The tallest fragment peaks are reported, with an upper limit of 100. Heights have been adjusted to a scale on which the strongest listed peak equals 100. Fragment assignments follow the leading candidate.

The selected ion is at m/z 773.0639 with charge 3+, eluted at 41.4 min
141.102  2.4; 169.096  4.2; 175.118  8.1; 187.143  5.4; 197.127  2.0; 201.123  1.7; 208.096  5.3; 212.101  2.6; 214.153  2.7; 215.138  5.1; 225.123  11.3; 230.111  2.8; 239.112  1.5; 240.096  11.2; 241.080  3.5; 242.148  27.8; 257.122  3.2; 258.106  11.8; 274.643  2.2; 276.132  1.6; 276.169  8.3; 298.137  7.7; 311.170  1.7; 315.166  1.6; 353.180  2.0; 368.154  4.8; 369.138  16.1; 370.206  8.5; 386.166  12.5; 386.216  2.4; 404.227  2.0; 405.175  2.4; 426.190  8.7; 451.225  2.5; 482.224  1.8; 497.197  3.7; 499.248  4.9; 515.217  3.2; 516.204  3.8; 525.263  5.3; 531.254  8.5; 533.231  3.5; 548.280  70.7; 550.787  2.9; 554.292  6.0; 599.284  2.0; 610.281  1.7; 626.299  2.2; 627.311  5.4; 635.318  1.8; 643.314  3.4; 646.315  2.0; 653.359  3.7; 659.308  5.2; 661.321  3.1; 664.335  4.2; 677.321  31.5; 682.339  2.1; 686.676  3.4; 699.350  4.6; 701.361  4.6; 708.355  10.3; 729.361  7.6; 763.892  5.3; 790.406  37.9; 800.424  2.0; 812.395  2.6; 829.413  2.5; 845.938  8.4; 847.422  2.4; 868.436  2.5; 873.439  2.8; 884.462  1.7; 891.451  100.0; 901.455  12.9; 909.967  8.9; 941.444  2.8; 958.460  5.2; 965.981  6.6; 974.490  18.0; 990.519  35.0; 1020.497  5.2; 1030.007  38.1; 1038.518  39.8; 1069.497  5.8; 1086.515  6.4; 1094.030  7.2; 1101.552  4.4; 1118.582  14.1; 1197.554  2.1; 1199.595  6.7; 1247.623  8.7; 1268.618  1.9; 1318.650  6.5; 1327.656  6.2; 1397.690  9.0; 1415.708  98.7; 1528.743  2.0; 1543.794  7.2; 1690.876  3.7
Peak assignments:
ion	m/z
y7+	891.451
y12+	1415.708
y4+	548.280
y17++	1038.518
y17-NH3++	1030.007
y6+	790.406
y8+	990.519
y5+	677.321
b2+	242.148
y16++	974.490
y9+	1118.582
y15-NH3++	901.455
int. QQE	386.166
int. QE	258.106
b2-NH3+	225.123
int. QE-H2O	240.096
y12++	708.355
y12-H2O+	1397.690
y15++	909.967
y10+	1247.623
y4-NH3+	531.254
b3+	370.206
y14++	845.938
int. FK	276.169
y1+	175.118
int. PAE	298.137
y13+	1543.794
y18-NH3++	1094.030
b10+	1199.595
y16-NH3++	965.981
y11+	1318.650
b11+	1327.656
b5+	627.311
int. TL-CO	187.143
int. PAEQV	525.263
y13-NH3++	763.892
y5-H2O+	659.308
int. TL	215.138
b4+	499.248
int. QQE-H2O	368.154
y12-H2O++	699.350
y9-NH3+	1101.552
b11++	664.335
int. PA	169.096
y14+	1690.876
int. QEQF	533.231
int. QQ	257.122
y9-H2O++	550.787
y7-H2O+	873.439
int. QE-CO	230.111
a2+	214.153
y3+	451.225
int. EQF	405.175
int. PA-CO	141.102
y4++	274.643
int. TL-H2O	197.127
b3-NH3+	353.180
int. QFK	404.227
b4-NH3+	482.224
b5-NH3+	610.281
int. VT	201.123
b7-H2O+	884.462
int. QF	276.132
Best hit: LQQEQFKPAEQVTLEPFER
Conf.: firm, 99%
Modified residues: none
Calculated monoisotopic mass: 2316.1750 Da
Share of listed intensity explained: 85%
Bonds covered: 16 of 18
Observed mass: 2316.170 Da
Order not shown by the fragments: L1-Q2, F17-E18

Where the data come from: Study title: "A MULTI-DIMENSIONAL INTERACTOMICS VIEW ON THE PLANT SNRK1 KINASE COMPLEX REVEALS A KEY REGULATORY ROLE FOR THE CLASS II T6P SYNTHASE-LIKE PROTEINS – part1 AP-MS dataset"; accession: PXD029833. The sample originates from Arabidopsis thaliana. Digestion: trypsin.